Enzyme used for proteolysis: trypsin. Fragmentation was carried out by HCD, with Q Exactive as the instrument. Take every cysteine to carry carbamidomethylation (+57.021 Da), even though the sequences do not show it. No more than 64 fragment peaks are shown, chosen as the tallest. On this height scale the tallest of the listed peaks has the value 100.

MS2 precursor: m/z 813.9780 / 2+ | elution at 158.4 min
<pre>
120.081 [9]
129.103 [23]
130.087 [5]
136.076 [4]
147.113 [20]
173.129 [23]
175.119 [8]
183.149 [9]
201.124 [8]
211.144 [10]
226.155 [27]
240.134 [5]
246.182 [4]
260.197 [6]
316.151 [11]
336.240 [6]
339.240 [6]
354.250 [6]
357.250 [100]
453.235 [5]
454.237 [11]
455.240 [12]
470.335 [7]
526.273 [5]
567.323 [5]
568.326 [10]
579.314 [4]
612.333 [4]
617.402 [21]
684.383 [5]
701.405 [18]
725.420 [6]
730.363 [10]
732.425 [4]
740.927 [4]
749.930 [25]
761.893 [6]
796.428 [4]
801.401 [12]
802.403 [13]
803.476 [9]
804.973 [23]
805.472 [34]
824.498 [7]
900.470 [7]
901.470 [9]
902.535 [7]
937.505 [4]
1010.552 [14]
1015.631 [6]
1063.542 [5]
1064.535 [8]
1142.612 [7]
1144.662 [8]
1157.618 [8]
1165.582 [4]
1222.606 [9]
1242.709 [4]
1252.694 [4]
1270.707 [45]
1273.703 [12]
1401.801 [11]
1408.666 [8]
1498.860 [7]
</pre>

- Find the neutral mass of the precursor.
  The expression (m/z − 1.00728) × 2 evaluates to 1625.941 Da.

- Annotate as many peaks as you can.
  y1+ +K at 147.113 | y2+ +L at 260.197 | y3+ +P at 357.250 | y4+ +L at 470.335 | y5+ +F at 617.402 | y6+ +D at 732.425 | y8+ +VA at 902.535 | y10+ +EL at 1144.662 | y11+ +E at 1273.703 | y12+ +K at 1401.801 | y12++ at 701.405 | y13+ +P at 1498.860 | y13++ at 749.930 | b2+ +KP at 226.155 | b3+ +K at 354.250 | b5+ +EE at 612.333 | b6+ +L at 725.420 | b9+ +VAD at 1010.552 | b10+ +F at 1157.618 | b10++ at 579.314 | b11+ +L at 1270.707 | b12++ +P at 684.383 | b13++ +L at 740.927 | y1-H2O+ at 129.103 | y1-NH3+ at 130.087 | y3-H2O+ at 339.240 | b3-H2O+ at 336.240 | b11-H2O+ at 1252.694 | a11+ at 1242.709 | precursor-H2O++ at 804.973 | precursor-NH3++ at 805.472 | internal LP-CO at 183.149 | internal LP at 211.144 | immonium F at 120.081

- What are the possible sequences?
  KPKEELVADFLPLK [0.99]